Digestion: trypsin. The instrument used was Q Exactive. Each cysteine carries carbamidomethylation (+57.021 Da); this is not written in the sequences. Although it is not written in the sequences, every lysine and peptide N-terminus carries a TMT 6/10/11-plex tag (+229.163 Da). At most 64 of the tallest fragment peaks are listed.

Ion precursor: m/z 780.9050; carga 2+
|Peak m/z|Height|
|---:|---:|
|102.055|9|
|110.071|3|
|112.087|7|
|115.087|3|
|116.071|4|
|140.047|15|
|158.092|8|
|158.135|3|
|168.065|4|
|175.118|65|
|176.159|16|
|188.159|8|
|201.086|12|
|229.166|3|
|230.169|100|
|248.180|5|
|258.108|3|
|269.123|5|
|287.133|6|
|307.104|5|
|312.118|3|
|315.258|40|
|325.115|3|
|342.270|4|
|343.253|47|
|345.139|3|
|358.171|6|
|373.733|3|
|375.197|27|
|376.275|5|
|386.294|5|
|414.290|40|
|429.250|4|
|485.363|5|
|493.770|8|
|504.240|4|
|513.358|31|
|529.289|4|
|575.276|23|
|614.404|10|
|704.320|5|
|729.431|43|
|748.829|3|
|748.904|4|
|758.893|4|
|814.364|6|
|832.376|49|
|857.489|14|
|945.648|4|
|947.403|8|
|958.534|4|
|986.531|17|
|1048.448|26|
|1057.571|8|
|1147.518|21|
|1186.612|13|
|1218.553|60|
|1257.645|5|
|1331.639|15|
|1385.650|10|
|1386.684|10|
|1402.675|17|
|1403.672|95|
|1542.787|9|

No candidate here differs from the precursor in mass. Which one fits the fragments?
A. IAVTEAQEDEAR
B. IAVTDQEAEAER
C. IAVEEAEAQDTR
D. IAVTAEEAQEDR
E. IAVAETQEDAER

IAVTDQEAEAER (B). The counts of b and y ions that match are 12 for A, 21 for B, 8 for C, 10 for D and 11 for E.

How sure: 99%
Fragment matches: immonium E = 102.06 | immonium R-NH3 = 112.09 | y1-NH3 = 158.09 | y1 = 175.12 | internal-EA = 201.09 | whole tag = 230.17 | internal-QE = 258.11 | y2-NH3 = 287.13 | a1 = 315.26 | b1 = 343.25 | internal-TDQ = 345.14 | y3-NH3 = 358.17 | y3 = 375.20 | a2 = 386.29 | b2 = 414.29 | a3 = 485.36 | y4 = 504.24 | b3 = 513.36 | y5 = 575.28 | b4 = 614.40 | y6 = 704.32 | b5 = 729.43 | y7-H2O = 814.36 | y7 = 832.38 | b6 = 857.49 | y8 = 947.40 | a7 = 958.53 | b7 = 986.53 | y9 = 1048.45 | b8 = 1057.57 | y10 = 1147.52 | b9 = 1186.61 | y11 = 1218.55 | b10 = 1257.65 | b11 = 1386.68